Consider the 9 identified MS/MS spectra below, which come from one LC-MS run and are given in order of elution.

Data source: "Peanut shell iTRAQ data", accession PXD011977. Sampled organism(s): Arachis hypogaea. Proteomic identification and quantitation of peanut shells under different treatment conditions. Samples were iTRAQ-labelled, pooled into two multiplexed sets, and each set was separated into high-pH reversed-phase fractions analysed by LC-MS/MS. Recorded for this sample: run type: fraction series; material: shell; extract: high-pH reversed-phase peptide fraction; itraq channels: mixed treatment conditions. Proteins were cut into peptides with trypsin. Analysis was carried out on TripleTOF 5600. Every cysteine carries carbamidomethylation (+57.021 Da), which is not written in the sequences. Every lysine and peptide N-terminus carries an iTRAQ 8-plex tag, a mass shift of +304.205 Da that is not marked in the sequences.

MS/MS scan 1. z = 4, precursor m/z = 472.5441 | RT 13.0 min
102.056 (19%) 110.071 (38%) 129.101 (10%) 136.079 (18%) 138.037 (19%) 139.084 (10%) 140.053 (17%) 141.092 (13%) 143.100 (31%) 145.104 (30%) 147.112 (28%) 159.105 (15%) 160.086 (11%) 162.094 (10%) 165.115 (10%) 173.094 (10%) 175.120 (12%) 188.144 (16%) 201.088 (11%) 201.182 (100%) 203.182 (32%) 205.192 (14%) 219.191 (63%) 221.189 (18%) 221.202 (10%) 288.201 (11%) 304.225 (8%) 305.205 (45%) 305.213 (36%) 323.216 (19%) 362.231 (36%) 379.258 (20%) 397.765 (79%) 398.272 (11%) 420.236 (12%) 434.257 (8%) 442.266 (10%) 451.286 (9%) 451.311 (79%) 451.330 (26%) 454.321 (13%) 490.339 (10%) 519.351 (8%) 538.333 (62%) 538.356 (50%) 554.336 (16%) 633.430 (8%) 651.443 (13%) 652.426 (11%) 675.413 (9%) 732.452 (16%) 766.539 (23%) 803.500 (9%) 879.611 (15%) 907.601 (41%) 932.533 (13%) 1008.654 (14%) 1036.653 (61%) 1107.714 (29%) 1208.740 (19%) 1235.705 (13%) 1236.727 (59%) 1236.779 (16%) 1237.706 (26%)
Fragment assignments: 451.311 (y1), 538.356 (y2), 651.443 (y3), 362.231 (b1), 397.765 (b2^2), 907.601 (b3), 454.321 (b3^2), 1036.653 (b4), 1107.714 (b5), 1236.727 (b6), 675.413 (b7^2), 633.430 (y3-H2O), 766.539 (a2), 879.611 (a3), 1008.654 (a4), 1208.740 (a6), 102.056 (imm(E))
Candidate: GKIEAELSK
Confidence: 99%
Other candidates: none

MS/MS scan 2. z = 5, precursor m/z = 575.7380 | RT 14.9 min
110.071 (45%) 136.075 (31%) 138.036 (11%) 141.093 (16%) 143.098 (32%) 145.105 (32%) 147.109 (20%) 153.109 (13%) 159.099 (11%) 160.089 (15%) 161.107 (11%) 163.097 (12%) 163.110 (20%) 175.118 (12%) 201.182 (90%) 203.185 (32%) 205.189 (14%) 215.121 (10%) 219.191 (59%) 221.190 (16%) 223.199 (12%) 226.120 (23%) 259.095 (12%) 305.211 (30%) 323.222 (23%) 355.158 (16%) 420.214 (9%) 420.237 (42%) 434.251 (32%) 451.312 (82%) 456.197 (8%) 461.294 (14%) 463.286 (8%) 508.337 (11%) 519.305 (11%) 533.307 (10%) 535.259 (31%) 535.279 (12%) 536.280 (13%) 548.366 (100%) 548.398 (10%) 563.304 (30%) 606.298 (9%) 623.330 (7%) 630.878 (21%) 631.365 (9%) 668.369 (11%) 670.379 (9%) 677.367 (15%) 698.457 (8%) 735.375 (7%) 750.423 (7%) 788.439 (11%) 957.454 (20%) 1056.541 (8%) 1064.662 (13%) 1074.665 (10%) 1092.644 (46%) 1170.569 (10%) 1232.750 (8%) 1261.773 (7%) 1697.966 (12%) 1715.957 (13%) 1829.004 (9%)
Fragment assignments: 451.312 (y1), 548.366 (y2), 434.251 (b1), 563.304 (b2), 1092.644 (b4), 630.878 (b6^2), 1715.957 (b10), 1829.004 (b11), 750.423 (y11-H2O^2), 670.379 (b7-H2O^2), 355.158 (PQE internal), 305.211 (whole tag)
Candidate: EEPKPAPQETLVTQAVPK
Confidence: 90%
Other candidates: none

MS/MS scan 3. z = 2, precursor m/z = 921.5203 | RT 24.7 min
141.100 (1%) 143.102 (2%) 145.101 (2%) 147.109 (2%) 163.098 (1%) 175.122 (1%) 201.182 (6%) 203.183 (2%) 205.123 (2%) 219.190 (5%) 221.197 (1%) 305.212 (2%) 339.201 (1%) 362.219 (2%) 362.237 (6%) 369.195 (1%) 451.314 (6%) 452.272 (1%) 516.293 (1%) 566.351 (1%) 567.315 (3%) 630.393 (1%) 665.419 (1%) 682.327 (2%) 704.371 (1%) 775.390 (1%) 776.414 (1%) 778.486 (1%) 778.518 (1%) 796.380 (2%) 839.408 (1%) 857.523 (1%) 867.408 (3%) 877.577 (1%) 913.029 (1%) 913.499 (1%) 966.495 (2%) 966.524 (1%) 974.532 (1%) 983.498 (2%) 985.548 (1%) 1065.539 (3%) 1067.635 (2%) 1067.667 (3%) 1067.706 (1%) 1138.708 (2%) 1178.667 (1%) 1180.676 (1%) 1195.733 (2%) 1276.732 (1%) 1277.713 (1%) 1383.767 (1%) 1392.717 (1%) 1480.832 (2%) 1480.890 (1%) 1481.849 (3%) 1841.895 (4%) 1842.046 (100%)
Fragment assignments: 175.122 (y1), 630.393 (y6), 857.523 (y8), 1067.667 (y10), 1138.708 (y11), 1195.733 (y12), 1383.767 (y14), 1480.832 (y15), 362.237 (b1), 704.371 (b5), 985.548 (b8), 1178.667 (y12-NH3), 913.029 (prec-NH3^2), 305.212 (whole tag)
Candidate: GPGMGAPLQVSAVVVR
Confidence: 90%
Other candidates: none

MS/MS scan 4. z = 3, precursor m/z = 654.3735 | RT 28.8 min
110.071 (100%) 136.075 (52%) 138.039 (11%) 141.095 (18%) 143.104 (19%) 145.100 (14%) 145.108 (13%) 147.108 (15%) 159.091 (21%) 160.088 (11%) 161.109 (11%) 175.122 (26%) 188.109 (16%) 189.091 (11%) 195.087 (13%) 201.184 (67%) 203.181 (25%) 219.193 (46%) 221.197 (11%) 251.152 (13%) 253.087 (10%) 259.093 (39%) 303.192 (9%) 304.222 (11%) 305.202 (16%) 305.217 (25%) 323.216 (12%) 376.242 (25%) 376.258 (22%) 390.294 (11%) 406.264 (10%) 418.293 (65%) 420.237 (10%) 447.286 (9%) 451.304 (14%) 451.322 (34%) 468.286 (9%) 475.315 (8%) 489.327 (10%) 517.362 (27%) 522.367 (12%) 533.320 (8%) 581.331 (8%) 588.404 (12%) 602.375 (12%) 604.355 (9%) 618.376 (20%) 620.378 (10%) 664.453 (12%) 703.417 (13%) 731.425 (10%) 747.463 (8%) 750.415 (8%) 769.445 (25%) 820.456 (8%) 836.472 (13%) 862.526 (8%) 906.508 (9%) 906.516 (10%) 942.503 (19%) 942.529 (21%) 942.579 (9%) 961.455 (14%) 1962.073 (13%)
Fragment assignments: 451.322 (y1), 769.445 (y5), 906.508 (y6), 418.293 (b1), 517.362 (b2), 942.529 (b5), 110.071 (imm(H)), 136.075 (imm(Y))
Candidate: LVFYDLHGGGFK
Confidence: 99%
Other candidates: none

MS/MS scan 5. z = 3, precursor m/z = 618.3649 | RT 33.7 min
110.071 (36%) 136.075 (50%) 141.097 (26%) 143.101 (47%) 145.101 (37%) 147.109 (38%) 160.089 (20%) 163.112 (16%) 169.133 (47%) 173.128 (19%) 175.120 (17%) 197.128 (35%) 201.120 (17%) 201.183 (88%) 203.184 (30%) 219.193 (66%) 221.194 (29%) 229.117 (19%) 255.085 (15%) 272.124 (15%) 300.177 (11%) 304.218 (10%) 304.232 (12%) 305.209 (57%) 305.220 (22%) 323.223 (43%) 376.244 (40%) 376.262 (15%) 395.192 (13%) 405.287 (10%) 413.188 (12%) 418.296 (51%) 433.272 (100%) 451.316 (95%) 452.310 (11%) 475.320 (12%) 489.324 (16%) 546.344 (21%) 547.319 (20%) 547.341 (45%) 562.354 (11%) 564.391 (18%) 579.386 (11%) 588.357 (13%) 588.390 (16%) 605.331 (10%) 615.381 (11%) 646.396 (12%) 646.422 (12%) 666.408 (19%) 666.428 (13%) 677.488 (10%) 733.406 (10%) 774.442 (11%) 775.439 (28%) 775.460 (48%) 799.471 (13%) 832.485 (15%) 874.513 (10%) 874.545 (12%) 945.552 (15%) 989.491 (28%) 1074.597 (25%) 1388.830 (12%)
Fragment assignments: 451.316 (y1), 579.386 (y2), 666.408 (y3), 418.296 (b1), 547.341 (b2), 646.396 (b3), 775.460 (b4), 874.513 (b5), 945.552 (b6), 1074.597 (b7), 562.354 (y2-NH3)
Candidate: LEVEVAELSQK
Confidence: 99%
Other candidates: none

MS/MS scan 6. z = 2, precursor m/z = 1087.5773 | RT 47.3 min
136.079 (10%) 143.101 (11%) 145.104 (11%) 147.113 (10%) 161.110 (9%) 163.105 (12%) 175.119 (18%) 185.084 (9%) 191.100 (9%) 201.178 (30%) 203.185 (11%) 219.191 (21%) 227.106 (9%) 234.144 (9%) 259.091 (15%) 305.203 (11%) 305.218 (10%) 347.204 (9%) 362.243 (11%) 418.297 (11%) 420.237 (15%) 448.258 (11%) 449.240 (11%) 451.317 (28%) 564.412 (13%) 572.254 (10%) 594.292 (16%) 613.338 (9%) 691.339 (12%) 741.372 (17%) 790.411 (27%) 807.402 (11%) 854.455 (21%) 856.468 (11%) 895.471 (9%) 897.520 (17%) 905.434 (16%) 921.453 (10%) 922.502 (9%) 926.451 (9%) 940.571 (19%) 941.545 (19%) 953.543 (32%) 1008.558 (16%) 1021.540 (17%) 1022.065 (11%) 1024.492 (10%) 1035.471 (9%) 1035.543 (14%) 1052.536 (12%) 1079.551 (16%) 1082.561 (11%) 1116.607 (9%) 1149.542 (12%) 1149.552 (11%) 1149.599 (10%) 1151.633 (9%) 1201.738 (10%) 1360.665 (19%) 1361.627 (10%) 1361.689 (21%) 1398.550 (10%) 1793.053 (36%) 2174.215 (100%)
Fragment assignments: 451.317 (y1), 564.412 (y2), 420.237 (b1), 790.411 (b4), 905.434 (b5), 1052.536 (b6)
Candidate: DLQEDFMGGAEIIK
Confidence: 90%
Other candidates: none

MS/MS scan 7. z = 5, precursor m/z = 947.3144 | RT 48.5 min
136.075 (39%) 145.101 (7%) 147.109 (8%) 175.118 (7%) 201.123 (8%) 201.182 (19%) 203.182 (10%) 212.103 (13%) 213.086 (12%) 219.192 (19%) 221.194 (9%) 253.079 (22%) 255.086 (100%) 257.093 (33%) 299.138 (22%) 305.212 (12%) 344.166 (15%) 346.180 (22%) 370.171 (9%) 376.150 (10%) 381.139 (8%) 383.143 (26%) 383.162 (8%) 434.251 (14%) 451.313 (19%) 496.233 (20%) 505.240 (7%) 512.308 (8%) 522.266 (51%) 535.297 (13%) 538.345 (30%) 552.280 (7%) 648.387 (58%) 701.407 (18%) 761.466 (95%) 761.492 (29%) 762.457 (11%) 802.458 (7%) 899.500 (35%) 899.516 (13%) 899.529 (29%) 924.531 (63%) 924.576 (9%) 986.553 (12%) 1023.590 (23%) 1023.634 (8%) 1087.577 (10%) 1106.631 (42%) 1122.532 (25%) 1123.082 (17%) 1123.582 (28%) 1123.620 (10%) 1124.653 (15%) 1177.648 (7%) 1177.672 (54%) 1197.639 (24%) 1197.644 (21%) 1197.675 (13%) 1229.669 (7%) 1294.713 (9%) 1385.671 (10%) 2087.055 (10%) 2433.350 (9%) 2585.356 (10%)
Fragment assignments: 451.313 (y1), 538.345 (y2), 701.407 (y3), 802.458 (y4), 899.516 (y5), 986.553 (y6), 1197.644 (y8), 434.251 (b1), 535.297 (b2), 648.387 (b3), 761.466 (b4), 924.531 (b5), 1023.590 (b6), 1124.653 (b7), 2433.350 (b17), 1106.631 (b7-H2O), 1177.672 (b8-H2O), 201.123 (VT internal), 212.103 (PN internal), 213.086 (PD internal), 376.150 (PDY internal), 136.075 (imm(Y)), 305.212 (whole tag)
Candidate: ETLIYVTAVYTGTGVQKPDYLATVDIDPNSPTYSK
Confidence: 90%
Other candidates: none

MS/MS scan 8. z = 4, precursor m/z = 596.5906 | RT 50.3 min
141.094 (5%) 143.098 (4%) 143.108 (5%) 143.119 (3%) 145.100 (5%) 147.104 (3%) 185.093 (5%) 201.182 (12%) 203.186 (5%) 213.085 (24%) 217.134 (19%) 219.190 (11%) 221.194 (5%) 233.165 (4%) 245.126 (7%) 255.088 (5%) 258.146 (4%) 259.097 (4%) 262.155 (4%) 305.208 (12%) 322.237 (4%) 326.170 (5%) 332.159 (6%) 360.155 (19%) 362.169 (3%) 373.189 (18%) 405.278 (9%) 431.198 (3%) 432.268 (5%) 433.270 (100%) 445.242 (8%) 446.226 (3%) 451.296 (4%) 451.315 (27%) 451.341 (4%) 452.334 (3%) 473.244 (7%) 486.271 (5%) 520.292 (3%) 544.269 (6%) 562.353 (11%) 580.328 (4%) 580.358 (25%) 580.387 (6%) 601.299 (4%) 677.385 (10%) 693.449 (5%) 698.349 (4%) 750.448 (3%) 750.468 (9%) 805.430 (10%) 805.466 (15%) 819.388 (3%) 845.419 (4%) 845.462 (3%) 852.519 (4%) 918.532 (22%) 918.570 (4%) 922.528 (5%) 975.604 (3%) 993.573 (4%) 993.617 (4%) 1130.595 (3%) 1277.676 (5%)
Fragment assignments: 451.315 (y1), 580.358 (y2), 693.449 (y3), 750.468 (y4), 993.573 (y7), 433.270 (b1), 677.385 (b3), 805.466 (b4), 918.532 (b5), 1130.595 (b7), 1277.676 (b8), 562.353 (y2-H2O), 845.462 (y13-NH3^2), 405.278 (a1), 185.093 (PD-CO internal), 213.085 (PD internal), 217.134 (PF-CO internal), 245.126 (PF internal), 326.170 (LPD internal), 360.155 (PDF internal), 486.271 (PFQL internal), 698.349 (PFQLPD internal)
Candidate: QPFQLPDFIAATGIEK
Confidence: 99%
Other candidates: none

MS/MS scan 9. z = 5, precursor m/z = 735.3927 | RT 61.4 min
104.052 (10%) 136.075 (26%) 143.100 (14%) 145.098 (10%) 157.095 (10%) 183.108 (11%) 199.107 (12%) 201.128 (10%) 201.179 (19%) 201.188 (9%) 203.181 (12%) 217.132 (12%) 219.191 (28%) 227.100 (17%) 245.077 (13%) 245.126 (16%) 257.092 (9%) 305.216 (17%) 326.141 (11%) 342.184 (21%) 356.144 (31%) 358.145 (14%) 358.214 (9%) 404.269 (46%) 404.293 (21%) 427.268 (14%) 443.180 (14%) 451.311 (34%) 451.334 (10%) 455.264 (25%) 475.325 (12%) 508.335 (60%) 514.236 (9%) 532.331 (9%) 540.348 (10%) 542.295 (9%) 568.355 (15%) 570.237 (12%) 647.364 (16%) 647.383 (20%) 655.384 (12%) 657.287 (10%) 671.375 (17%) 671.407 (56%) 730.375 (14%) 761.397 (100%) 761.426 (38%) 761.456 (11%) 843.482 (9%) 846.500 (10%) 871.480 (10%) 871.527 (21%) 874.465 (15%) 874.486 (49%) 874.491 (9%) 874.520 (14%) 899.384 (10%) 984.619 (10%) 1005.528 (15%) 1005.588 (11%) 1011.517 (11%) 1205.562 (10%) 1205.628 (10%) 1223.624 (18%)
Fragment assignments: 451.311 (y1), 508.335 (y2), 671.407 (y3), 871.527 (y5), 984.619 (y6), 671.375 (y9^2), 475.325 (b2), 532.331 (b3), 647.364 (b4), 761.397 (b5), 874.491 (b6), 1005.528 (b7), 1223.624 (b9), 540.348 (y7-H2O^2), 846.500 (a6), 356.144 (PEE internal), 358.214 (PFI internal), 455.264 (PPFI internal), 570.237 (PEEVD internal), 104.052 (imm(M)), 136.075 (imm(Y))
Candidate: VAGDNIMMSPPFIISPEEVDELISIYGK
Confidence: 90%
Other candidates: none